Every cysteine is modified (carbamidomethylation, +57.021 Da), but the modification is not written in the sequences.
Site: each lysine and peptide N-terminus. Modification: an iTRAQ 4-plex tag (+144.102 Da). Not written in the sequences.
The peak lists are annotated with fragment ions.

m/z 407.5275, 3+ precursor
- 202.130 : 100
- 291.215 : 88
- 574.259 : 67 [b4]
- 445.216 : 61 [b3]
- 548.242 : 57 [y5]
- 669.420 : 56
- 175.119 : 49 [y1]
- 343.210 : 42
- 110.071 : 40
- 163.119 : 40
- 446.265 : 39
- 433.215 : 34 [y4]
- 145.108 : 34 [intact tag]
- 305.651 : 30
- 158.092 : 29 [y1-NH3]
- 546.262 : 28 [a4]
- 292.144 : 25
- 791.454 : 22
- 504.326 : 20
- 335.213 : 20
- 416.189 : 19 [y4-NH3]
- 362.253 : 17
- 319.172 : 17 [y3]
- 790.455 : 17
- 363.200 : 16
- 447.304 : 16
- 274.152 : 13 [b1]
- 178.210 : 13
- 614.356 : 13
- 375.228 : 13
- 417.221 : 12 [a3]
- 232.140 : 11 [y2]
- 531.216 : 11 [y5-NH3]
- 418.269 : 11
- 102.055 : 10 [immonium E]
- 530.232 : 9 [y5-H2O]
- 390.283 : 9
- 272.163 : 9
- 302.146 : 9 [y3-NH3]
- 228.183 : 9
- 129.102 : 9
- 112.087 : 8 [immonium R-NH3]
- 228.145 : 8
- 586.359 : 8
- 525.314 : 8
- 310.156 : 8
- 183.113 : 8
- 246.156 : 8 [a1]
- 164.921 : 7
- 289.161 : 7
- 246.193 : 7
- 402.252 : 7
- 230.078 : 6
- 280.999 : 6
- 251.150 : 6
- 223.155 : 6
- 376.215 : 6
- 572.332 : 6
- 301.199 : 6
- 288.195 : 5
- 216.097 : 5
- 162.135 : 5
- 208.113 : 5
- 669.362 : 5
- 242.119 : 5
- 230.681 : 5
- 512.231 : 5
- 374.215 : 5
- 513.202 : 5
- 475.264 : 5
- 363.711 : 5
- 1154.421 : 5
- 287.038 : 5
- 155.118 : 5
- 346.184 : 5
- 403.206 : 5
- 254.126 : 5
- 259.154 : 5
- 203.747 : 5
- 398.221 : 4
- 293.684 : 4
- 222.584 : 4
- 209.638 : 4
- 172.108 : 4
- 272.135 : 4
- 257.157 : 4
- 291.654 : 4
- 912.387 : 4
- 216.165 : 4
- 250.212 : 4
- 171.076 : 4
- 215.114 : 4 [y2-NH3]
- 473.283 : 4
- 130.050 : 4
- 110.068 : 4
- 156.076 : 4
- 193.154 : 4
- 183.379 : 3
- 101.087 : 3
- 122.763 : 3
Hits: {"EGNEVDNSGR": "90%"}
PTMs: only the fixed ones; Calculated monoisotopic mass: 1219.5551 Da; Precursor error: +4.6 ppm; Backbone bonds with an ion: 8 of 9; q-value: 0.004; Protein match: Testis-expressed protein 54 (Tex54, G3UW99); Residues: 26-35; Organism: Mus musculus; Observed mass: 1219.561 Da

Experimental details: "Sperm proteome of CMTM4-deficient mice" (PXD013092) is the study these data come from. This one is from Mus musculus. Cmtm4 knockout mice made by CRISPR-Cas9 show male infertility. Sperm proteins from pooled knockout and wild-type mice were compared by iTRAQ-labelled quantitative proteomics. The sample: material: sperm; itraq mix: Cmtm4 knockout and wild type. The enzyme used for digestion was trypsin. The instrument was Q Exactive.